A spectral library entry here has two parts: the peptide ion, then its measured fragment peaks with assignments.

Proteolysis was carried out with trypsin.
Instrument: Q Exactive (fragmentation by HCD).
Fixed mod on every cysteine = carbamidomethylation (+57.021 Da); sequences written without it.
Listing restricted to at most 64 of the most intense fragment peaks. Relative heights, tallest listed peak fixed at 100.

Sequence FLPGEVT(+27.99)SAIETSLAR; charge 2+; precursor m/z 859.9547
120.081 14 imm(F)
127.087 2 PG-CO internal
129.103 3
136.076 4
143.118 5
147.113 2
155.082 9 PG internal
159.077 2 SA internal
171.113 2
175.119 8 y1
183.112 2 SL-H2O internal
199.181 4
201.123 3 SL internal
212.103 2
216.098 2
229.117 3 EV internal
230.112 2
233.165 15 a2
244.093 2
244.165 2
245.076 2
246.156 2 y2
256.130 3
258.146 2
261.160 6 b2
272.161 2 SAI internal
284.124 25 PGE internal
286.140 3 GEV internal
325.187 2
329.182 2
332.193 2
355.198 7
383.192 17 PGEV internal
427.245 3
446.273 3 y4
447.221 4
466.229 7
547.322 6 y5
553.268 2
560.307 2
631.345 2
652.296 3
670.304 3
676.363 13 y6
701.364 2
706.876 6
720.872 5 y14-H2O++
729.875 100 y14++
746.388 2
783.391 3
786.423 3 y15++
789.447 13 y7
853.480 6
947.518 11 y9
988.550 2
989.492 3
1058.549 10 y10-H2O
1061.537 2
1076.558 19 y10
1175.626 13 y11
1277.599 2
1304.669 4 y12
1361.694 8 y13
1458.745 15 y14
ID confidence: 0.90

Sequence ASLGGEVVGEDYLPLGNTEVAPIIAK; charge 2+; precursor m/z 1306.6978
218.150 4 y2
331.234 7 y3
343.161 3 GGEV internal
357.176 3 LGGE internal
395.265 2 APII internal
409.171 3
426.197 5
442.229 3
447.219 7
456.246 3
497.233 5 b6-H2O
504.235 3
508.241 3
515.244 8 b6
525.268 8
541.370 33 y5
543.277 3
569.294 4
586.320 6 a7
596.304 11 b7-H2O
612.407 21 y6
614.314 18 b7
624.335 6
631.344 3
668.366 3
672.342 3
673.328 5
685.391 3 a8
695.371 8 b8-H2O
711.362 3
711.476 5 y7
713.382 12 b8
765.377 3
770.405 3 b9
782.404 6
840.524 3 y8
899.446 5 b10
941.572 4 y9
992.541 3
1014.474 6 b11
1019.468 3
1055.614 3 y10
1105.628 4
1112.632 12 y11
1159.525 5 b12-H2O
1177.527 8 b12
1191.552 3
1254.610 3
1255.650 4
1272.612 8 b13-H2O
1290.620 14 b13
1322.768 100 y13
1435.855 14 y14
1470.750 5
1571.797 6
1598.919 9 y15
1713.944 11 y16
1842.975 5 y17
1900.009 33 y18
1999.089 12 y19
2001.034 6
2001.981 3
2072.023 3 b21
2098.141 3 y20
ID confidence: 0.99

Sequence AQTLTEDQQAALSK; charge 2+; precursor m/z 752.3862
120.081 10
121.172 5
129.102 16 y1-H2O
136.076 5
143.082 4 AA internal
147.113 11 y1
155.081 6
166.050 9
171.149 14
172.108 6 a2
175.119 10
183.076 35 b2-NH3
187.144 19 TL-CO internal
200.103 77 b2
213.088 4
215.139 14 TL internal
216.135 5 y2-H2O
226.118 6
230.113 6 QT internal
234.145 36 y2
257.123 6 QQ internal
266.114 6
283.140 42 b3-H2O
284.122 9 b3-NH3
301.150 52 b3
316.187 4 TLT internal
319.172 8
347.228 23 y3
368.229 10
371.154 6
396.225 18 b4-H2O
418.265 19 y4
489.304 16 y5
497.272 5 b5-H2O
545.773 7 y10++
560.319 9
617.362 10 y6
626.297 4
643.834 16 y12-H2O++
688.392 6
689.203 4
697.312 7
699.339 5
707.862 5 y13-H2O++
728.396 5 y7-NH3
734.379 7
734.879 8
743.391 13
743.887 14
744.324 5
745.422 13 y7
801.443 14
839.396 4
845.904 13
860.446 30 y8
880.375 5
989.489 40 y9
1050.477 6
1073.516 5 y10-NH3
1090.537 100 y10
1092.556 6
1203.622 34 y11
1245.599 5
1304.669 61 y12
ID confidence: 0.99

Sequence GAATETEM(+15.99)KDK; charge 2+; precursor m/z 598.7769
84.081 16 imm(K-NH3)
86.097 9
96.775 12
101.071 23 a2
129.066 33 b2
129.102 28 y1-H2O
130.087 9 y1-NH3
147.113 21 y1
155.082 25
173.092 10
175.119 39
200.103 23 b3
226.156 9
228.134 29
235.083 18
244.166 89
245.161 9
252.109 100
262.140 8 y2
283.140 7 b4-H2O
288.119 8
301.151 13 b4
309.131 25
311.178 8
354.214 9
355.197 14
356.193 27
372.224 9 y3-H2O
410.179 29
412.183 7 b5-H2O
460.219 8
463.207 15
464.195 8
481.215 30
483.268 21
484.257 12
492.244 8
493.252 14
494.236 9
499.228 29 y8++
502.748 7 y9-CH4SO++
525.743 14 y9-H2O++
534.749 27 y9++
537.268 12 y4
540.245 10
546.230 13
557.769 9
563.260 26
564.252 9
566.261 42
566.775 40 precursor-CH4SO++
570.275 7 y10++
580.290 42
581.267 61
581.341 9
582.256 15
583.230 9
589.771 31 precursor-H2O++
703.364 12 y6-CH4SO
767.361 25 y6
832.407 9 y7-CH4SO
896.402 24 y7
933.451 9 y8-CH4SO
997.457 13 y8
ID confidence: 0.99